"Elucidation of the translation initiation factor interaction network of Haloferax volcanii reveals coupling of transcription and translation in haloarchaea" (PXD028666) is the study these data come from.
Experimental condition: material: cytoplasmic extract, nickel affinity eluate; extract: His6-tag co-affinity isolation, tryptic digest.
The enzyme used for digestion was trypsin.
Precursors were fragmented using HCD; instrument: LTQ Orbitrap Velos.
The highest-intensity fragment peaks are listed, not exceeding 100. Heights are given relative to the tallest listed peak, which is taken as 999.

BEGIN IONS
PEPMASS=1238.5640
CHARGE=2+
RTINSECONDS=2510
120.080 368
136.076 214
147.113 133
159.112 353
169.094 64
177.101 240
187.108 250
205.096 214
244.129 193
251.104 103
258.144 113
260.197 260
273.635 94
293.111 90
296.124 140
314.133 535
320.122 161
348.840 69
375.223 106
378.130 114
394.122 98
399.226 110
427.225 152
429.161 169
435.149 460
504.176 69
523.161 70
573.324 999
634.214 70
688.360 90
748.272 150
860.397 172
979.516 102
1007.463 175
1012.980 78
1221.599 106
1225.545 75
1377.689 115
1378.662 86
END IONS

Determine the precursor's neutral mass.
That works out to 2475.113 Da: (m/z − 1.00728) × 2.

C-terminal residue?
Lysine, i.e. K.

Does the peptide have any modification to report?
None.

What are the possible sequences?
#1 SVGFDDYEWGVTLFGDDPTDIK - confident

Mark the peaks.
{"immonium F": 120.080, "immonium Y": 136.076, "y1": 147.113, "a2": 159.112, "b2-H2O": 169.094, "int GF-CO": 177.101, "b2": 187.108, "int GF": 205.096, "b3": 244.129, "int GVT": 258.144, "y2": 260.197, "int YE": 293.111, "int DPT-H2O": 296.124, "int DPT": 314.133, "int GFD": 320.122, "y3": 375.223, "int FDD": 378.130, "int DDY": 394.122, "int DDPT": 429.161, "int GFDD": 435.149, "y5": 573.324, "y8": 860.397, "y9": 1007.463, "y11": 1221.599, "y13": 1377.689}

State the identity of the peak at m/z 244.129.
That peak, m/z 244.129, is b3: the first 3 residues (SVG), charge 1+.

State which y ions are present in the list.
y1, y2, y3, y5, y8, y9, y11 and y13.

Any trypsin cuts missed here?
Zero.

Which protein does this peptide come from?
Heme-binding protein (FQA18_01475, A0A558GF54), residues 196 to 217; the same sequence is also encoded elsewhere (other genes: 2).